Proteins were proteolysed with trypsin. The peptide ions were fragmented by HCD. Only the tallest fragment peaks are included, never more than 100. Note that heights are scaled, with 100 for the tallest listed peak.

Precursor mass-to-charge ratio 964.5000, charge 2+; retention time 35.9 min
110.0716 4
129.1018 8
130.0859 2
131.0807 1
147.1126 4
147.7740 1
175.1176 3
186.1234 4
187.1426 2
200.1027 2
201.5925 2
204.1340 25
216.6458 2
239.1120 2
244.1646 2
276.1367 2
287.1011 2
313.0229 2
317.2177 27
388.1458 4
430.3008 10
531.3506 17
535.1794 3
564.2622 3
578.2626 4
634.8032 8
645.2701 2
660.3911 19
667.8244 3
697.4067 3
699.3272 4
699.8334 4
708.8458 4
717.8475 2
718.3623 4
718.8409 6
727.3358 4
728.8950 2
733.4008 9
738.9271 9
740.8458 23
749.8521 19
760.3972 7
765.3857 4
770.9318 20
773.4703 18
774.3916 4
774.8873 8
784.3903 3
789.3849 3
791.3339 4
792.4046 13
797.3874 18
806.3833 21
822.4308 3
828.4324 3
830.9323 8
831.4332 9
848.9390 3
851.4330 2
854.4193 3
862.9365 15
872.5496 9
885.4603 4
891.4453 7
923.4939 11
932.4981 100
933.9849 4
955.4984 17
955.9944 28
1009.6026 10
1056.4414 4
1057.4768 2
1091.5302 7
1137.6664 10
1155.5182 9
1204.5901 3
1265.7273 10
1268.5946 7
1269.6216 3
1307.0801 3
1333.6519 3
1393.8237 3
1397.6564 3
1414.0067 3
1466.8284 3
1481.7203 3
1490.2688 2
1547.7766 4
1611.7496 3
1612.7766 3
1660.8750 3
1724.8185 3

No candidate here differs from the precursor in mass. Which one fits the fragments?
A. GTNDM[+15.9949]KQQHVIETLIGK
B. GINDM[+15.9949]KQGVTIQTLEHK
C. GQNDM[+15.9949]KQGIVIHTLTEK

Select A (GTNDM[+15.9949]KQQHVIETLIGK). b and y ions with a match: 31 for A, 3 for B and 2 for C.

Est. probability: 99%
Annotated peaks:
y1	147.11
y2	204.13
y3	317.22
y4	430.30
y5	531.35
y6	660.39
y7	773.47
y8	872.55
y9	1009.60
y10	1137.67
y11	1265.73
y12	1393.82
y12²⁺	697.41
y13²⁺	770.93
y14²⁺	828.43
y15²⁺	885.46
b4	388.15
b5	535.18
b7	791.33
b9	1056.44
b10	1155.52
b10²⁺	578.26
b11	1268.59
b11²⁺	634.80
b12	1397.66
b12²⁺	699.33
b13²⁺	749.85
b14	1611.75
b14²⁺	806.38
b15²⁺	862.94
b16²⁺	891.45
y1-H2O	129.10
y1-NH3	130.09
y2-H2O	186.12
y13-CH4SO²⁺	738.93
b6-H2O	645.27
b7-CH4SO	727.34
b12-CH4SO	1333.65
b13-H2O²⁺	740.85
b14-CH4SO	1547.78
b14-H2O²⁺	797.39
b15-NH3²⁺	854.42
a2	131.08
precursor-CH4SO²⁺	932.50
precursor-H2O²⁺	955.50
precursor-NH3²⁺	955.99
internal-M[+15.9949]K	276.14
imm(H)	110.07
b12²⁺+i	699.83